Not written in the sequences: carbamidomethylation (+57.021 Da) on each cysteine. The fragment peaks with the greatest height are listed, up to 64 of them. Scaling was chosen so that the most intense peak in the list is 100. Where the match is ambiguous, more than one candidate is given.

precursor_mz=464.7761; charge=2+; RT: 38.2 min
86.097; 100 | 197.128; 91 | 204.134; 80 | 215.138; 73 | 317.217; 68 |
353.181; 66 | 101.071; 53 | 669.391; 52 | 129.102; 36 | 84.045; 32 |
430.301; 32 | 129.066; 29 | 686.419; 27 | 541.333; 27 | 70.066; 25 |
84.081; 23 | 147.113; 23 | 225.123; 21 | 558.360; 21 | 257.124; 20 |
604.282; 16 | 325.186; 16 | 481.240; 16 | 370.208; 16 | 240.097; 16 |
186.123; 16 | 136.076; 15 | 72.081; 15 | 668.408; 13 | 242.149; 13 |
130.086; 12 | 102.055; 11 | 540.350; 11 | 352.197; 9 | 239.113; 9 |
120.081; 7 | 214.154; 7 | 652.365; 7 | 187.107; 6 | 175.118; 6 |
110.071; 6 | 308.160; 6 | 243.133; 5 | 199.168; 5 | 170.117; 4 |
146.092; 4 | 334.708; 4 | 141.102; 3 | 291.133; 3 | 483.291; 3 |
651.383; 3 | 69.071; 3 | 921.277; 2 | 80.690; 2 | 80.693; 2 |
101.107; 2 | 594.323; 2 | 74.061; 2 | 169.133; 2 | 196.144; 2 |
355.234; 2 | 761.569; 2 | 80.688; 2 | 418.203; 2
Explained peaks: 147.113 -> y1 +K | 204.134 -> y2 +G | 317.217 -> y3 +L | 430.301 -> y4 +I | 558.360 -> y5 +Q | 686.419 -> y6 +Q | 243.133 -> b2 +EI | 129.102 -> y1-H2O | 130.086 -> y1-NH3 | 186.123 -> y2-H2O | 187.107 -> y2-NH3 | 541.333 -> y5-NH3 | 669.391 -> y6-NH3 | 225.123 -> b2-H2O | 353.181 -> b3-H2O | 481.240 -> b4-H2O | 594.323 -> b5-H2O | 102.055 -> a1 | 215.138 -> a2 | 214.154 -> int(IQ-CO) | 242.149 -> int(IQ) | 257.124 -> int(QQ) | 355.234 -> int(QIL) | 370.208 -> int(IQQ) | 483.291 -> int(IQQI) | 84.045 -> Imm-E-H2O | 84.081 -> Imm-K-NH3 | 86.097 -> Imm-L/I | 101.071 -> Imm-Q | 101.107 -> Imm-K
First choice: EIQQILGK (confidence 99%)
Modified residues: none
Theoretical neutral mass: 927.5389 Da
Error: -1.4 ppm
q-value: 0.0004
Neutral mass: 927.538 Da
Residues the ladder does not order: E1-I2

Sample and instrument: This one is from Schistosoma mansoni. Sample details: material: esophageal fragment of adult worm; time: adult, 45 days after mouse infection. Enzyme used for proteolysis: trypsin. The mass spectrometer used for acquisition was Q Exactive HF.